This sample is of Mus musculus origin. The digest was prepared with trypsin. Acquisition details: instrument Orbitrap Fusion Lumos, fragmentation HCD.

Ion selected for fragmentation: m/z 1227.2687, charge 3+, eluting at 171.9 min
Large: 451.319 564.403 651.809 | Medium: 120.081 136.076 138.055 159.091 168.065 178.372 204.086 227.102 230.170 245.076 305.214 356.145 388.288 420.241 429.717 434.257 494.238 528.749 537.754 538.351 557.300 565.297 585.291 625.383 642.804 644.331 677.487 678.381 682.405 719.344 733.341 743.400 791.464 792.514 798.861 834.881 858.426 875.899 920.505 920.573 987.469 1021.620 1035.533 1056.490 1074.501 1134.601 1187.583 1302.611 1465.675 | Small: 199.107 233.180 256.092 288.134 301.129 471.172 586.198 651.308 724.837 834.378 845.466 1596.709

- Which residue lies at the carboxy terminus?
  It is lysine (K).

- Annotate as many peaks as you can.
  451.32 [y1+]; 564.40 [y2+]; 677.49 [y3+]; 792.51 [y4+]; 920.57 [y5+]; 1021.62 [y6+]; 420.24 [b1+]; 557.30 [b2+]; 644.33 [b3+]; 743.40 [b4+]; 858.43 [b5+]; 429.72 [b5++]; 987.47 [b6+]; 494.24 [b6++]; 1074.50 [b7+]; 537.75 [b7++]; 1187.58 [b8+]; 1302.61 [b9+]; 651.81 [b9++]; 1465.68 [b10+]; 733.34 [b10++]; 1596.71 [b11+]; 798.86 [b11++]; 834.38 [b12++]; 1056.49 [b7-H2O+]; 528.75 [b7-H2O++]; 585.29 [b8-H2O++]; 642.80 [b9-H2O++]; 875.90 [b13-H2O++]; 245.08 [internal DE]; 288.13 [internal TW]; 301.13 [internal WN]; 136.08 [immonium Y]; 159.09 [immonium W]; 305.21 [intact tag]; 834.88 [b12++ isotope]

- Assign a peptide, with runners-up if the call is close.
  - [TMTpro]-DHSVDESLDYMATWNMSMLQTQDIIK[TMTpro] (very strong)

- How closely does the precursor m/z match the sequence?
  Computed m/z 1227.2694, giving -0.6 ppm error.

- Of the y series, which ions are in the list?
  y1, y2, y3, y4, y5 and y6.

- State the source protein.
  Delta(3,5)-Delta(2,4)-dienoyl-CoA isomerase, mitochondrial (Ech1, O35459), residues 283 to 308.